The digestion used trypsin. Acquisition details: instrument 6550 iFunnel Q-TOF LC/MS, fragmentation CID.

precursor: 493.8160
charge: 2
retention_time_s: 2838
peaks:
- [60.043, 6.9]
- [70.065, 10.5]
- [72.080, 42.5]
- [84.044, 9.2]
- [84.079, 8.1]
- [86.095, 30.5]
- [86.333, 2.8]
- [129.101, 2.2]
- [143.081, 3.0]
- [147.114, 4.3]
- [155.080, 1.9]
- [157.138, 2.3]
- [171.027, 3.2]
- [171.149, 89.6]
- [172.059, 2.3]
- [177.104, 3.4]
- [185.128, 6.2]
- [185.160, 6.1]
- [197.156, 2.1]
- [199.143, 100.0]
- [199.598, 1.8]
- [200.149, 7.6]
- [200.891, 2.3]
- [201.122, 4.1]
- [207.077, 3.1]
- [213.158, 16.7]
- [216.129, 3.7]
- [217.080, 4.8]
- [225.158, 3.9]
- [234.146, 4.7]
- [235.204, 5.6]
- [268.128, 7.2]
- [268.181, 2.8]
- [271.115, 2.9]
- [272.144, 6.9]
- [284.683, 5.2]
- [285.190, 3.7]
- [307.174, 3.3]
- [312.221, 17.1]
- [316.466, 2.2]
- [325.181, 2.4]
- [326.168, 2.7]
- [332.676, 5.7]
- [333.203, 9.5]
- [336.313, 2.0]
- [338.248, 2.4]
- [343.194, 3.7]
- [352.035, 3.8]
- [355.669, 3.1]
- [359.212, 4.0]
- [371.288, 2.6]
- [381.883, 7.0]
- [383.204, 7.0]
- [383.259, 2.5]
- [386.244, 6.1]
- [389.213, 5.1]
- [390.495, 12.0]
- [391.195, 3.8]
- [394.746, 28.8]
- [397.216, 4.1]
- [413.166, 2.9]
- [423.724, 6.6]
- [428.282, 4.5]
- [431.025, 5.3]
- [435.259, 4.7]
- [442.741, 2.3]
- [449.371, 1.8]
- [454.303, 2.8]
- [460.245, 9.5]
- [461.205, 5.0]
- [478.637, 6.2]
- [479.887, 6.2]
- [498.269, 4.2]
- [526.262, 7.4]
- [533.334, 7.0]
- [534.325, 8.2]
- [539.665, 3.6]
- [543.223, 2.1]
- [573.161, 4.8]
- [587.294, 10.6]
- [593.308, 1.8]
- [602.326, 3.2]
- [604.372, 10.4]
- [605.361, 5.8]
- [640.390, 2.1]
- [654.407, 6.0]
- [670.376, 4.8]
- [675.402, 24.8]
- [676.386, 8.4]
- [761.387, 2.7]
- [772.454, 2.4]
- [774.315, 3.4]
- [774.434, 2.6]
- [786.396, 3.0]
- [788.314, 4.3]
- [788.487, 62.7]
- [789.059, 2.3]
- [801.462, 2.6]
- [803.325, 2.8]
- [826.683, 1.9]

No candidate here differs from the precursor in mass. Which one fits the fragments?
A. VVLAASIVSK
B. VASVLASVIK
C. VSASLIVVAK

VVLAASIVSK, candidate A. Matched b and y ions by option: 11 for A, 1 for B and 1 for C.

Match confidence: very strong
Labelled peaks:
72.080	immonium V
86.095	immonium L/I
129.101	y1-18
143.081	internal AA
147.114	y1
171.149	a2
185.128	internal LA
199.143	b2
200.149	b2 iso1
201.122	internal SI
213.158	internal VL
234.146	y2
383.259	b4
394.746	y8^2
428.282	y4-18
454.303	b5
533.334	y5
604.372	y6
654.407	b7
675.402	y7
788.487	y8